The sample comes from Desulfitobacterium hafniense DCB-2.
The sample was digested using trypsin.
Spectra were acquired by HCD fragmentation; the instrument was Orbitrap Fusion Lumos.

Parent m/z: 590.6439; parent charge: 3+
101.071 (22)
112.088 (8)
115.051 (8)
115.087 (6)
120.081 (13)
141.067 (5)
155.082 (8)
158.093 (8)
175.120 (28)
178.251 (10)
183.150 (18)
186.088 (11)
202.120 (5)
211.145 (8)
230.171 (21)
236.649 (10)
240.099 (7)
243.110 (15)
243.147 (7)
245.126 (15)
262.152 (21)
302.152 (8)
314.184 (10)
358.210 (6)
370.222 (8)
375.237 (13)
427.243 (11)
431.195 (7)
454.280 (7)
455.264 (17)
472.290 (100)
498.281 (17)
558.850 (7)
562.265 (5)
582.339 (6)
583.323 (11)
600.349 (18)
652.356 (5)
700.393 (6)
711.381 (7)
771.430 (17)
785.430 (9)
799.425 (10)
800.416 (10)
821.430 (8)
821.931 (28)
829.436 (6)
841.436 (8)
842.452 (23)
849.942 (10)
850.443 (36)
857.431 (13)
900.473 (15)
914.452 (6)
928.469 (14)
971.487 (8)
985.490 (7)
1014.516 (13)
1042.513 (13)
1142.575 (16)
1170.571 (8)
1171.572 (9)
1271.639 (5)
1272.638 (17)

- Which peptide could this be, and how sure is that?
  AGGGVRPGFEGGQQPLSR (confident)

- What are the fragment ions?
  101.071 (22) a2
112.088 (8) imm R-NH3
115.051 (8) int. GG
115.087 (6) none
120.081 (13) imm F
141.067 (5) none
155.082 (8) int. PG
158.093 (8) a3
175.120 (28) y1
178.251 (10) none
183.150 (18) int. PL-CO
186.088 (11) b3
202.120 (5) none
211.145 (8) int. PL
230.171 (21) none
236.649 (10) y4²⁺
240.099 (7) none
243.110 (15) b4
243.147 (7) none
245.126 (15) y2-NH3
262.152 (21) y2
302.152 (8) int. PGF
314.184 (10) none
358.210 (6) y3-NH3
370.222 (8) int. GGVR
375.237 (13) y3
427.243 (11) none
431.195 (7) int. PGFE
454.280 (7) y4-H2O
455.264 (17) y4-NH3
472.290 (100) y4
498.281 (17) b6
558.850 (7) none
562.265 (5) none
582.339 (6) y5-H2O
583.323 (11) y5-NH3
600.349 (18) y5
652.356 (5) b8
700.393 (6) none
711.381 (7) y6-NH3
771.430 (17) a9
785.430 (9) y7
799.425 (10) b9
800.416 (10) none
821.430 (8) y16²⁺
821.931 (28) none
829.436 (6) none
841.436 (8) y17-NH3²⁺
842.452 (23) y8
849.942 (10) y17²⁺
850.443 (36) none
857.431 (13) none
900.473 (15) a10
914.452 (6) none
928.469 (14) b10
971.487 (8) y9
985.490 (7) b11
1014.516 (13) a12
1042.513 (13) b12
1142.575 (16) a13
1170.571 (8) b13
1171.572 (9) b13 iso1
1271.639 (5) none
1272.638 (17) y12

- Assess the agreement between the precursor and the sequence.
  Expected m/z 590.6396; deviation +7.3 ppm.